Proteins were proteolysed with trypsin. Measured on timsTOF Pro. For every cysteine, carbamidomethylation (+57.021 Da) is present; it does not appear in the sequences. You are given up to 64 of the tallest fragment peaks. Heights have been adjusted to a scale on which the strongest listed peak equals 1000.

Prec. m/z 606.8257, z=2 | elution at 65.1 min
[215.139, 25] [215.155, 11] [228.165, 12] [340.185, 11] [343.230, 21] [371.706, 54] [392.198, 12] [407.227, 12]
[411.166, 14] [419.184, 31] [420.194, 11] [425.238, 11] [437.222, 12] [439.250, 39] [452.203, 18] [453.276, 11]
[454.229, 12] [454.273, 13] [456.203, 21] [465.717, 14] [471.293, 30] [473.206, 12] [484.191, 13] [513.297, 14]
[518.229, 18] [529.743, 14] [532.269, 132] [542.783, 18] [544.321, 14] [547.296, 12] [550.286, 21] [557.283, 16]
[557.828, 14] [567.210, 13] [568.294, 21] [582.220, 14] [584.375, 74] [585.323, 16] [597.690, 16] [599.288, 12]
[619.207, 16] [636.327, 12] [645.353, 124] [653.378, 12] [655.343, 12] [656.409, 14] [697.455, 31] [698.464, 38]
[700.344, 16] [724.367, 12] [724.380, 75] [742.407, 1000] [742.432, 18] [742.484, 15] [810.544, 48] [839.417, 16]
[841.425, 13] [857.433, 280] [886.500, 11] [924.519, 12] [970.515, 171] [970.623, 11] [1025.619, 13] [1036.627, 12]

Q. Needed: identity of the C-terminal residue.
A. The residue is arginine (R).

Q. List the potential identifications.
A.
* ELLDPIIEDR	firm

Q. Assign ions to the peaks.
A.
  742.407 y6
  857.433 y7
  970.515 y8
  532.269 y4
  645.353 y5
  371.706 y6^2+
  439.250 int. LLDP
  419.184 y3
  215.139 a2
  568.294 b5
  550.286 b5-18
  839.417 y7-18

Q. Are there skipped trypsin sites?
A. No missed sites.

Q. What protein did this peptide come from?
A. Creatine kinase, testis isozyme (tck1, P24722, Oncorhynchus mykiss), residues 89 to 98; it is shared, with other genes numbering 10.

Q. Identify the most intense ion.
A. m/z 742.407 represents y6, namely the last 6 residues (PIIEDR), charge 1+.